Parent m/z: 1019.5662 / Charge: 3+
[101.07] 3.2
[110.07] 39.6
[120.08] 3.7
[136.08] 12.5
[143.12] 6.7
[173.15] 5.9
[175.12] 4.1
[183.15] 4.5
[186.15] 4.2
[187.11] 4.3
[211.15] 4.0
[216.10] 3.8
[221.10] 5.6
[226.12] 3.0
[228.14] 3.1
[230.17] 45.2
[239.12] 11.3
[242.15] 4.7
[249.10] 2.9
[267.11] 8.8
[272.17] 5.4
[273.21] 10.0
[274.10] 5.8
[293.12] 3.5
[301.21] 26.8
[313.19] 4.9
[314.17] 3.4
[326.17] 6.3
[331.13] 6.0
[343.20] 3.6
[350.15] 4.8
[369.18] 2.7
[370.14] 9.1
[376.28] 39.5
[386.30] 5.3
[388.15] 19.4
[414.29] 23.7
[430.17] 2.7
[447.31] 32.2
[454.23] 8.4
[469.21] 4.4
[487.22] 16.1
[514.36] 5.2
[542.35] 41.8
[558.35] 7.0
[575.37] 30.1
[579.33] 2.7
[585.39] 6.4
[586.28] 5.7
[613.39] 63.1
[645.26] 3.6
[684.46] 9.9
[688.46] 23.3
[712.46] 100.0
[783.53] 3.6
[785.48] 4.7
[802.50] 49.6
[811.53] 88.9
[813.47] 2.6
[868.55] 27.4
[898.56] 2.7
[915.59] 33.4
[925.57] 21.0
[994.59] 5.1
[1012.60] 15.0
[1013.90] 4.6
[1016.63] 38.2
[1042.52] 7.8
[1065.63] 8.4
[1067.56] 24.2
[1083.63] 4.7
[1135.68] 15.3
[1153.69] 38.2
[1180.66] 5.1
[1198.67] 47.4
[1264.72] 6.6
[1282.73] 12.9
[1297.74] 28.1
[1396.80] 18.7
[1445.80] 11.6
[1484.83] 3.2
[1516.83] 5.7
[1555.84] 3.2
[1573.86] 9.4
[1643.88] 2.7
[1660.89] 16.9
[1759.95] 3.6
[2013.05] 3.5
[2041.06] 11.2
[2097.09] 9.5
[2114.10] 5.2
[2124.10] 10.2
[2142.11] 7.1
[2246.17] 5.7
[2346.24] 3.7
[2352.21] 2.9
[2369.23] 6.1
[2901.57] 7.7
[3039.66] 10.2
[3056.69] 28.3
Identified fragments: 376.28 y1+ +K(+229.16) | 447.31 y2+ +A | 575.37 y3+ +Q | 688.46 y4+ +L | 802.50 y5+ +N | 915.59 y6+ +I | 1016.63 y7+ +T | 1153.69 y8+ +H | 1282.73 y9+ +E | 1445.80 y10+ +Y | 1516.83 y11+ +A | 1573.86 y12+ +G | 1660.89 y13+ +S | 1759.95 y14+ +V | 2246.17 y20+ | 301.21 b1+ +(+229.16)-A | 414.29 b2+ +L | 542.35 b3+ +Q | 613.39 b4+ +A | 712.46 b5+ +V | 811.53 b6+ +V | 868.55 b7+ +G | 925.57 b8+ +G | 1012.60 b9+ +S | 1083.63 b10+ +A | 1198.67 b11+ +D | 1297.74 b12+ +V | 1396.80 b13+ +V | 2041.06 b19+ | 2142.11 b20+ +T | 2369.23 b22+ +IN | 558.35 y3-NH3+ | 785.48 y5-NH3+ | 898.56 y6-NH3+ | 1135.68 y8-H2O+ | 1264.72 y9-H2O+ | 1555.84 y12-H2O+ | 1643.88 y13-NH3+ | 2114.10 y18-H2O+ | 994.59 b9-H2O+ | 1065.63 b10-H2O+ | 1180.66 b11-H2O+ | 2124.10 b20-H2O+ | 2352.21 b22-NH3+ | 273.21 a1+ | 386.30 a2+ | 514.36 a3+ | 585.39 a4+ | 684.46 a5+ | 783.53 a6+ | 2013.05 a19+ | 1013.90 parent-NH3+++ | 3056.69 parent+ | 187.11 internal VS | 216.10 internal GSA | 221.10 internal HT-H2O | 228.14 internal IN | 239.12 internal HT | 242.15 internal LQ | 249.10 internal EH-H2O | 267.11 internal EH | 274.10 internal SAD | 293.12 internal YE | 313.19 internal LQA | 314.17 internal DVV | 331.13 internal GSAD | 343.20 internal VVSG | 430.17 internal YEH | 101.07 imm(Q) | 110.07 imm(H) | 136.08 imm(Y) | 230.17 tag ion
Peptide: (+229.16)-ALQAVVGGSADVVSGAYEHTINLQAK(+229.16), probability 99%
Mass error: +2.0 ppm
Bond coverage: 25 of 25
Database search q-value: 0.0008
Protein: ABC-type transporter, periplasmic component (H16_A2383, Q0K943)
Residues whose order the peaks leave open: none

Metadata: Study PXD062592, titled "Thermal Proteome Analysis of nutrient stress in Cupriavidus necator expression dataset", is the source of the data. The sample derives from Cupriavidus necator H16. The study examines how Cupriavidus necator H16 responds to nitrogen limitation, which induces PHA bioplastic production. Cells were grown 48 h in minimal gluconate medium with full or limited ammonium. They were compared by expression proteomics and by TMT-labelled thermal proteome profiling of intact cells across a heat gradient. Sample details: strain: H16; material: cells. For digestion, trypsin was used. What were the spectra measured on? Q Exactive. Fragment m/z values are singly charged equivalents where a charge could be assigned, and as recorded otherwise.